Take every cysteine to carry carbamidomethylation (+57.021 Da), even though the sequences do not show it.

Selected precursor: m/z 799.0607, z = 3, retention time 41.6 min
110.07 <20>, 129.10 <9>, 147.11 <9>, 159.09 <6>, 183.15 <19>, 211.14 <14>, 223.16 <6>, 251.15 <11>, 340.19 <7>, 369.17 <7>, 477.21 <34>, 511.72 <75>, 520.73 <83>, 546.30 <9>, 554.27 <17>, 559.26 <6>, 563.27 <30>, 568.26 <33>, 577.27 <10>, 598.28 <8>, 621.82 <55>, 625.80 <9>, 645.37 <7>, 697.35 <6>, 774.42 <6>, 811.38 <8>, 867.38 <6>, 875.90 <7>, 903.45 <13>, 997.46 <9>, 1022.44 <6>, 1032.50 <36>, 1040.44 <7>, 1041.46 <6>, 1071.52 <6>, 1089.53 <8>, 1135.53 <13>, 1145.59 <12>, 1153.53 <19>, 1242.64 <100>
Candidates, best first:
1. HLM(ox)TTHTDSIPIEEEVNWVK, probability 99%
Mods: oxidation on M3
Share of listed intensity explained: 88%
Bonds covered: 12 of 19
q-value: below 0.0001
Peak assignments: H immonium = 110.07, y1-H2O = 129.10, y1 = 147.11, W immonium = 159.09, internal-IP-CO = 183.15, internal-IP = 211.14, a2 = 223.16, b2 = 251.15, internal-PIE = 340.19, b6²⁺ = 369.17, b8²⁺ = 477.21, b9-H2O²⁺ = 511.72, b9²⁺ = 520.73, y4 = 546.30, b10-H2O²⁺ = 568.26, b10²⁺ = 577.27, internal-PIEEE = 598.28, y10²⁺ = 621.82, b11²⁺ = 625.80, y5 = 645.37, y6 = 774.42, b14²⁺ = 811.38, b15²⁺ = 875.90, y7 = 903.45, b9-H2O = 1022.44, y8 = 1032.50, b9 = 1040.44, b10-CH4SO = 1089.53, b10-H2O = 1135.53, y9 = 1145.59, b10 = 1153.53, y10 = 1242.64

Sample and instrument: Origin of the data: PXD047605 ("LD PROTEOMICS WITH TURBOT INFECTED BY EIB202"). The analysed material came from Scophthalmus maximus. Recorded for this sample: material: liver lipid droplets; time: 48 hours post-injection; treatment: PBS injection (control). Proteolysis was carried out with trypsin. These are HCD spectra acquired on Q Exactive HF.